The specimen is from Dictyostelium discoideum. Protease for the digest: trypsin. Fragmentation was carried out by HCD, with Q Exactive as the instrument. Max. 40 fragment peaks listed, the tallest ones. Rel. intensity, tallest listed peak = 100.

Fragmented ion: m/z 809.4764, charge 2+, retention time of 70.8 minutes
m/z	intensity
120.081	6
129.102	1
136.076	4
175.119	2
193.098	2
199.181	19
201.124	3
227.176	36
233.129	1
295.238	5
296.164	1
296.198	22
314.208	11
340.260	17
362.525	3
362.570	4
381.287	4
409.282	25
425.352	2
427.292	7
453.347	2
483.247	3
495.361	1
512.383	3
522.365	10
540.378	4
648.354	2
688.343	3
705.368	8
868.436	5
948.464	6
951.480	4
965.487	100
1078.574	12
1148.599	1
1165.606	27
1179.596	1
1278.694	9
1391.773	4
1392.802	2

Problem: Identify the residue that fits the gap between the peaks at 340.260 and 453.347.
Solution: Gap of 113.087 observed, consistent with residue mass 113.084 for leucine or isoleucine (L/I).

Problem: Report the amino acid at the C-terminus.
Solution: The residue is arginine (R).

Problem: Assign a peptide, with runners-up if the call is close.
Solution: LLLLSLPYGPTFQR
Match confidence: high, 99%
Runners-up: none

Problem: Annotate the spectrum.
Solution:
mz,ion
120.081,F immonium
136.076,Y immonium
175.119,y1
199.181,a2
201.124,internal-LS
227.176,b2
296.198,internal-LLS-H2O
314.208,internal-LLS
340.260,b3
425.352,a4
427.292,internal-LLLS
453.347,b4
483.247,y8(2+)
512.383,a5
522.365,b5-H2O
540.378,b5
648.354,y5
688.343,y6-NH3
705.368,y6
868.436,y7
948.464,y8-NH3
965.487,y8
1078.574,y9
1165.606,y10
1278.694,y11
1391.773,y12

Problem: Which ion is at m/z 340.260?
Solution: The m/z 340.260 peak is b3, meaning the first 3 residues (LLL), charge 1+.